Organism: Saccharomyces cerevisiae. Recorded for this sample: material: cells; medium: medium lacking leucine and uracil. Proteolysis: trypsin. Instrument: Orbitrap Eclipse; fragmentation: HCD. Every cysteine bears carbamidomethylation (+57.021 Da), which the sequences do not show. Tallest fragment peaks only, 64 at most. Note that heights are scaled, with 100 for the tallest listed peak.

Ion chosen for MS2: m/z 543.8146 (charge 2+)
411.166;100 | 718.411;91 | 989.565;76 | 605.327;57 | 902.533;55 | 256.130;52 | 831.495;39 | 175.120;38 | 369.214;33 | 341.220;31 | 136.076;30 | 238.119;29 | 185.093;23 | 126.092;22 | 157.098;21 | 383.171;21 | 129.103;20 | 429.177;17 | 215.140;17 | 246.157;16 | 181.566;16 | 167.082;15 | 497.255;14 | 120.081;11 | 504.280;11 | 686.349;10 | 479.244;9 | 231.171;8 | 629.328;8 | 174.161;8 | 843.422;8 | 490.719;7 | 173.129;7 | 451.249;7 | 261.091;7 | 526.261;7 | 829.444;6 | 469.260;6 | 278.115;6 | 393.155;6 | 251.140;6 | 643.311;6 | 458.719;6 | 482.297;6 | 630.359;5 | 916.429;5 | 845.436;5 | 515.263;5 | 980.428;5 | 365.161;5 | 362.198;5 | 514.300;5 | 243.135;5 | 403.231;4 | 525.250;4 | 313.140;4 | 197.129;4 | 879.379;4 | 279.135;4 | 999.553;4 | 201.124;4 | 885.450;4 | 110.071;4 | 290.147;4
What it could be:
* PSAIITTLDR (prob. 0.99)
Molecular formula: C47H83N13O16; Calculated monoisotopic mass: 1085.6081 Da; Mass error: +6.0 ppm; Matched intensity: 56%; Bonds covered: 9 of 9; Source protein: Cleavage factor two protein 2 (CFT2, Q12102); Protein's organism: Saccharomyces cerevisiae; Precursor neutral mass: 1085.615 Da; Order not fixed by the main ion series: none
Peak labels: 157.10 a2; 167.08 b2-H2O; 175.12 y1; 185.09 b2; 197.13 internal-IT-H2O; 215.14 internal-IT; 238.12 b3-H2O; 256.13 b3; 290.15 y2; 341.22 a4; 369.21 b4; 403.23 y3; 482.30 b5; 504.28 y4; 605.33 y5; 718.41 y6; 831.50 y7; 902.53 y8; 989.57 y9